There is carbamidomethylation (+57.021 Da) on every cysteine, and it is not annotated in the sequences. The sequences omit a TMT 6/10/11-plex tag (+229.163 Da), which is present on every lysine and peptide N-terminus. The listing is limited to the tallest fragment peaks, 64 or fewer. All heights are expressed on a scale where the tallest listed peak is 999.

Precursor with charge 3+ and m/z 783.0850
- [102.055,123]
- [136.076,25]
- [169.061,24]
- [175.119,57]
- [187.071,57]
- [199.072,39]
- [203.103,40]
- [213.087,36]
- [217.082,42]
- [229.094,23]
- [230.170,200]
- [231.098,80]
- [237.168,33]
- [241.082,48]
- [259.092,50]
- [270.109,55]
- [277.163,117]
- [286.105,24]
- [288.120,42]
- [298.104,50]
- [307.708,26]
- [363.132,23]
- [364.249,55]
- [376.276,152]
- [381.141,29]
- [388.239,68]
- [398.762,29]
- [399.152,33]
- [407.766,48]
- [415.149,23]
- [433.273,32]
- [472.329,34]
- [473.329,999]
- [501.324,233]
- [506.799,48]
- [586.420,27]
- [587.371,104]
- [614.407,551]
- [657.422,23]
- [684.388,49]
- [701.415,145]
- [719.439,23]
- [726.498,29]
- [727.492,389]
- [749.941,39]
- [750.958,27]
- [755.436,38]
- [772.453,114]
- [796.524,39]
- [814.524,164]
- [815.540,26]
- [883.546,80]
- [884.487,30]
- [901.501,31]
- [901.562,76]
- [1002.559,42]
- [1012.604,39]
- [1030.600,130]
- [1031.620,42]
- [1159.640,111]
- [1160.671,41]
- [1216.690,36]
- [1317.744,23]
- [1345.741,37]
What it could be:
* GTILISSEEGETEANNPK [99%]
Elemental formula: C94[13C]8H169N23[15N]2O37
Cleavages seen: 14 of 17
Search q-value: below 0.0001
Observed mass: 2346.233 Da
Order not fixed by the main ion series: G1-T2, G10-T12
Peak labels: 102.055 immonium E, 169.061 EG-H2O internal, 187.071 EG internal, 199.072 SE-H2O internal, 203.103 ET-CO internal, 213.087 ET-H2O internal, 217.082 SE internal, 229.094 NN internal, 230.170 cleaved tag, 231.098 ET internal, 237.168 y2^2+, 241.082 EE-H2O internal, 259.092 EE internal, 270.109 GET-H2O internal, 288.120 GET internal, 376.276 y1, 388.239 b2, 473.329 y2, 501.324 b3, 587.371 y3, 614.407 b4, 684.388 y4-NH3, 701.415 y4, 727.492 b5, 772.453 y5, 814.524 b6, 883.546 b7-H2O, 901.501 y6, 901.562 b7, 1030.600 b8, 1159.640 b9

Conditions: The sample analysed here came from Rattus norvegicus. Sample details: strain: INS-1E; material: cell lysate; medium: Krebs-Ringer bicarbonate HEPES buffer; multiplexed conditions: high glucose 16.7 mM and low glucose 2.5 mM at 5, 30 and 60 min. Digest: trypsin. Recorded on LTQ Orbitrap Elite.